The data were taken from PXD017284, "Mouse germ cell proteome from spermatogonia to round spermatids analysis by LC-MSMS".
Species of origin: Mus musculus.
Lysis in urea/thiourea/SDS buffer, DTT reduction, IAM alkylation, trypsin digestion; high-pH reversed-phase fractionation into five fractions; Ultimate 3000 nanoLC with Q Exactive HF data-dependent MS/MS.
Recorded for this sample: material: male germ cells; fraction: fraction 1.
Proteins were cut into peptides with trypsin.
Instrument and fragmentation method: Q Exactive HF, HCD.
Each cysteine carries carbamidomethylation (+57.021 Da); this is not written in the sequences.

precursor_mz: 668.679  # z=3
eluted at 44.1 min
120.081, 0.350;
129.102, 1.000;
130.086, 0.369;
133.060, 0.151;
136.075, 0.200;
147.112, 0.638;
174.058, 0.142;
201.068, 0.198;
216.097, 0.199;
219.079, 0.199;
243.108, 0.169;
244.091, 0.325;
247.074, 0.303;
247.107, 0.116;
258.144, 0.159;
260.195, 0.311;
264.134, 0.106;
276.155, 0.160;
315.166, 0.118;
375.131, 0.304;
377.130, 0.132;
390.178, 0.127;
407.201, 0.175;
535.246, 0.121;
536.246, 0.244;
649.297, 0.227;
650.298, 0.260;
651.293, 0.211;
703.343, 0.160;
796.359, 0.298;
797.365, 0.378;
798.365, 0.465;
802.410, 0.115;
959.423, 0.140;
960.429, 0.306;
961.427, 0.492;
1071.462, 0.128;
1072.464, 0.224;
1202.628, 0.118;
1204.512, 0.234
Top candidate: KSQVMEVGGDKDDEIILK
Estimated probability: 60%
Precursor neutral mass: 2003.015 Da
Peak labels:
147.112 y(1) +K
260.195 y(2) +L
1202.628 y(11)
703.343 b(6)
802.410 b(7) +V
129.102 y(1)-H2O
130.086 y(1)-NH3